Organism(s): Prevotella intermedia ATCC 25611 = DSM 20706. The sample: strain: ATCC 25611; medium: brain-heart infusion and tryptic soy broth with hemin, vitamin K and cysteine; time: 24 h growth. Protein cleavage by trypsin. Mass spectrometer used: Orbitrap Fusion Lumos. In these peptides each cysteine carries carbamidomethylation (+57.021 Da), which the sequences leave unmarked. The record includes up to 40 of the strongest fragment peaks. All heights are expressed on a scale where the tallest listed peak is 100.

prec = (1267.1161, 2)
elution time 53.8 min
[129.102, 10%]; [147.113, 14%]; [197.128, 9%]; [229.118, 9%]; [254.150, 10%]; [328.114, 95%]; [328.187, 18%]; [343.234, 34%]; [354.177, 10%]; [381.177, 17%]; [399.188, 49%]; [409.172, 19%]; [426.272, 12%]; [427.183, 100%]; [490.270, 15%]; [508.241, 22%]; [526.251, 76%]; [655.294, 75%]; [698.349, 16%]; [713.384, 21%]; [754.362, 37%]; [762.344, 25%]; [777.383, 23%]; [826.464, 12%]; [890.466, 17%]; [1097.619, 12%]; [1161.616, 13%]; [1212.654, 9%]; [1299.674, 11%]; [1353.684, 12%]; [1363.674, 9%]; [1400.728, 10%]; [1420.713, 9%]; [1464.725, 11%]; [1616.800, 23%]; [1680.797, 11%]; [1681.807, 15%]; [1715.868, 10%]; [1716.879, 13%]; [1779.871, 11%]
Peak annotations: {"129.102": "y1-H2O", "147.113": "y1", "197.128": "int PV", "229.118": "int VE", "328.114": "b3", "328.187": "int VVE", "343.234": "y3", "399.188": "a4", "409.172": "b4-H2O", "426.272": "y4-CH4SO", "427.183": "b4", "490.270": "y4", "508.241": "b5-H2O", "526.251": "b5", "655.294": "b6", "713.384": "y7-CH4SO", "754.362": "b7", "777.383": "y7", "826.464": "y8-CH4SO", "890.466": "y8", "1097.619": "y11-CH4SO", "1161.616": "y11", "1212.654": "y12-CH4SO", "1299.674": "y13-CH4SO", "1363.674": "y13", "1400.728": "y14-CH4SO", "1464.725": "y14", "1616.800": "y16-CH4SO", "1680.797": "y16", "1681.807": "y16 M+1", "1715.868": "y17-CH4SO", "1716.879": "y17-CH4SO M+1", "1779.871": "y17"}
Peptide: [+26.0157]-EGDVVEVVTDTSDGTILSAEM[+15.9949]PVK
Est. probability: 0.90
Mods: an acetaldehyde adduct on the N-terminus and oxidation on M21
Calculated monoisotopic mass: 2532.2153 Da
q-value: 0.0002
Protein: Elongation factor P (efp, A0A2A6EID5)
Position in protein: 106-129
Species: Prevotella intermedia
Measured neutral mass: 2532.218 Da
Order not shown by the fragments: E1-D3, T9-D10, S12-D13, G14-I16, S18-E20, P22-V23